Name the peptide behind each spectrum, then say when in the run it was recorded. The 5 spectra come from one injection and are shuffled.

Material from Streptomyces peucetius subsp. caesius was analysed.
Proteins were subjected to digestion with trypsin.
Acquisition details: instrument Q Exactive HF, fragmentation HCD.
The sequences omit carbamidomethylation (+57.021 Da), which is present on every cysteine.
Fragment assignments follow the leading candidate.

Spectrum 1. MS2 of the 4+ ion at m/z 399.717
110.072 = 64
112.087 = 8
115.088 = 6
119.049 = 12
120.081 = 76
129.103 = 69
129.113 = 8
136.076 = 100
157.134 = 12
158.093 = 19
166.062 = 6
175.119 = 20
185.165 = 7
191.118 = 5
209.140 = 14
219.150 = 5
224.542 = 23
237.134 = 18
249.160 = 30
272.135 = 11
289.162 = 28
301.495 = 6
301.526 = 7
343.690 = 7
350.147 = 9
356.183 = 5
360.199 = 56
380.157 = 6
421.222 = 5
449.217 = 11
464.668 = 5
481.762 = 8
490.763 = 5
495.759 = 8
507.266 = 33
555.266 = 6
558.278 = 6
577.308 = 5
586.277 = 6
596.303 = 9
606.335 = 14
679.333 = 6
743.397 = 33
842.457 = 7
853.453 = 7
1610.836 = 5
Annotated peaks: imm H 110.072, imm R-NH3 112.087, imm F 120.081, imm R 129.113, imm Y 136.076, y1-NH3 158.093, y1 175.119, internal-HV-CO 209.140, internal-HV 237.134, a2 249.160, y3-NH3 272.135, y3 289.162, internal-PDH 350.147, y4 360.199, b8^2+ 495.759, y5 507.266, y11^2+ 596.303, y6 606.335, y7 743.397, y8 842.457, b7 853.453
Candidate peptides:
1) YIKPDHVHVFAGGR: confident, 99%
Recorded at 27.8 min

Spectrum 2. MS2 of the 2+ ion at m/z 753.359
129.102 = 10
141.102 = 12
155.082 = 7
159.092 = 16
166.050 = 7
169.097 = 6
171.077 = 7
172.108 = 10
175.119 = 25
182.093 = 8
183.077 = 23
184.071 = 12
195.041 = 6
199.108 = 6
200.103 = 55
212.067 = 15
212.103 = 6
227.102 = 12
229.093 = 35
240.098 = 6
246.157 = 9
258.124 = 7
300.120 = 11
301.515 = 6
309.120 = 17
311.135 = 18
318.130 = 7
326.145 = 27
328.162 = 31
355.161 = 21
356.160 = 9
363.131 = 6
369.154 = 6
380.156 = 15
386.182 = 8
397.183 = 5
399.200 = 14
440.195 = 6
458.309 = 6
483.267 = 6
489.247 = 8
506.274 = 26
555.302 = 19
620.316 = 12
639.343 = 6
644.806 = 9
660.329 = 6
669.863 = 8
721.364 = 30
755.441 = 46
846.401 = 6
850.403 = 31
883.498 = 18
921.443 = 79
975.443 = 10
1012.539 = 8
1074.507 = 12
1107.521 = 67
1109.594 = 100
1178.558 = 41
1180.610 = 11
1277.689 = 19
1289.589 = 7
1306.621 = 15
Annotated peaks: imm W 159.092, a2 172.108, y1 175.119, b2-H2O 182.093, b2-NH3 183.077, b2 200.103, internal-NP 212.103, y2 246.157, internal-AW 258.124, b3-NH3 311.135, b3 328.162, internal-QAW 386.182, b4 399.200, y4-NH3 489.247, y4 506.274, y5 620.316, y11-H2O^2+ 644.806, y6 721.364, y7 850.403, y8 921.443, y9 1107.521, y10 1178.558, y11-NH3 1289.589, y11 1306.621
Candidate peptides:
1) AQQAWAETNPYAR: confident, 99%
Recorded at 33.9 min

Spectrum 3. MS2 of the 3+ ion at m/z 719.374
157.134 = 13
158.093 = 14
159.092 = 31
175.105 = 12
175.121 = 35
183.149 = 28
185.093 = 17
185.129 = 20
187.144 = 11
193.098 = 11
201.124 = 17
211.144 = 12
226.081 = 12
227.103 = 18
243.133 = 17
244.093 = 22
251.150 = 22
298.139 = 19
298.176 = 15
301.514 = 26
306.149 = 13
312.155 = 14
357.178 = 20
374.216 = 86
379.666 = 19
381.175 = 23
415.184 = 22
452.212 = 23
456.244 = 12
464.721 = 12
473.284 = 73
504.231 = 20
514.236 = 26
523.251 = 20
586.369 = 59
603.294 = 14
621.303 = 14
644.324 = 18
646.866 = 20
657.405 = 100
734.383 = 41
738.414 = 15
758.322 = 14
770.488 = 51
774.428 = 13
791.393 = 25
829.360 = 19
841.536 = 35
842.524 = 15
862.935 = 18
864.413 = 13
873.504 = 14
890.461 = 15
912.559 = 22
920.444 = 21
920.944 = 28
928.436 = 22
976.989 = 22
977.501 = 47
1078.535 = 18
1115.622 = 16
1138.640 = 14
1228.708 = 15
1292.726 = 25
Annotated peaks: internal-AL-CO 157.134, y1-NH3 158.093, y1 175.121, internal-AL 185.129, internal-SL 201.124, internal-PE 227.103, internal-LE 243.133, b3-H2O 244.093, internal-PEA 298.139, b4-H2O 357.178, y4 374.216, internal-PGPE 381.175, internal-PGPEA 452.212, y5 473.284, b5 504.231, internal-PGPEAA 523.251, y6 586.369, b6 603.294, y14^2+ 646.866, y7 657.405, y8 770.488, y9 841.536, y10 912.559, y12 1138.640, y14 1292.726
Candidate peptides:
1) SSSLEVTCPGPEAALALVGAAR: confident, 99%
Recorded at 62.7 min

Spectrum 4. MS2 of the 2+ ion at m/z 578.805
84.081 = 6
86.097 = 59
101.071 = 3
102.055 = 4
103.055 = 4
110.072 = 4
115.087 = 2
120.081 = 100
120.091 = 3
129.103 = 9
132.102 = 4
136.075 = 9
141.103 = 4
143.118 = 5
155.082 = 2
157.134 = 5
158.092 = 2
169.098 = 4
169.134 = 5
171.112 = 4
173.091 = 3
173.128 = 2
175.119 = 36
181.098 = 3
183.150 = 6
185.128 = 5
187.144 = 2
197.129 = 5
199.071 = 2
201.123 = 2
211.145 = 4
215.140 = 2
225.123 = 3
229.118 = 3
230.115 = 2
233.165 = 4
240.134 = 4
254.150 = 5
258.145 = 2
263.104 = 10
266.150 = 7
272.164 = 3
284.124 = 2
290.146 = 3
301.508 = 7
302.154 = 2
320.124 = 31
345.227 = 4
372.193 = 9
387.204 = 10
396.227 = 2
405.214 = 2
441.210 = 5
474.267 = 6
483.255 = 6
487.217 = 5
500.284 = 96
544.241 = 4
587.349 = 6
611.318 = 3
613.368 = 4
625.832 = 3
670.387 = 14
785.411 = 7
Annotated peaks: imm L/I 86.097, imm Q 101.071, imm F 120.081, internal-GI-CO 143.118, y1-NH3 158.092, internal-GI 171.112, y1 175.119, internal-IP-CO 183.150, a2 197.129, internal-LD-CO 201.123, internal-IP 211.145, b2 225.123, internal-LD 229.118, internal-FD 263.104, y2 290.146, internal-FDG 320.124, b3 372.193, y4-NH3 483.255, b4 487.217, y4 500.284, b5 544.241, y5 613.368, y6 670.387, y7 785.411
Candidate peptides:
1) [Gln->pyro-Glu]-QLFDGIPLDR: confident, 99%
Recorded at 63.9 min

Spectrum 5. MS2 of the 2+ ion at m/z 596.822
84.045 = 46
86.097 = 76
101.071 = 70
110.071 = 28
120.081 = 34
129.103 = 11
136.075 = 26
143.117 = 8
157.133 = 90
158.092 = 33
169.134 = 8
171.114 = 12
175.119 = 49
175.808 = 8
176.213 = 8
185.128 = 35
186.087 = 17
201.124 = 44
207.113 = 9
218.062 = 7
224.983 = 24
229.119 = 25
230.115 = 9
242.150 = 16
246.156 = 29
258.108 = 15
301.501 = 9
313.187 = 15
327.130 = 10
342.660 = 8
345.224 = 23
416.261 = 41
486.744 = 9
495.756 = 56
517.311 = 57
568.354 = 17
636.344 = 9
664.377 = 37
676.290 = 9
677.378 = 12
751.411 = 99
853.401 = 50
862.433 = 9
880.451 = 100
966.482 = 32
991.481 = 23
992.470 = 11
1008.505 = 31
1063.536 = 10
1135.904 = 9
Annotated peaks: imm E-H2O 84.045, imm L/I 86.097, imm Q 101.071, imm F 120.081, internal-AV-CO 143.117, a2 157.133, y1-NH3 158.092, internal-AV 171.114, y1 175.119, b2 185.128, internal-QE-CO 230.115, internal-LQ 242.150, y2 246.156, internal-QE 258.108, b3 313.187, y3 345.224, y4 416.261, y9-H2O^2+ 495.756, y5 517.311, y6 664.377, y7 751.411, y8-H2O 862.433, y8 880.451, y9-NH3 991.481, y9 1008.505
Candidate peptides:
1) ALQESFTAVAR: confident, 99%
Recorded at 36.8 min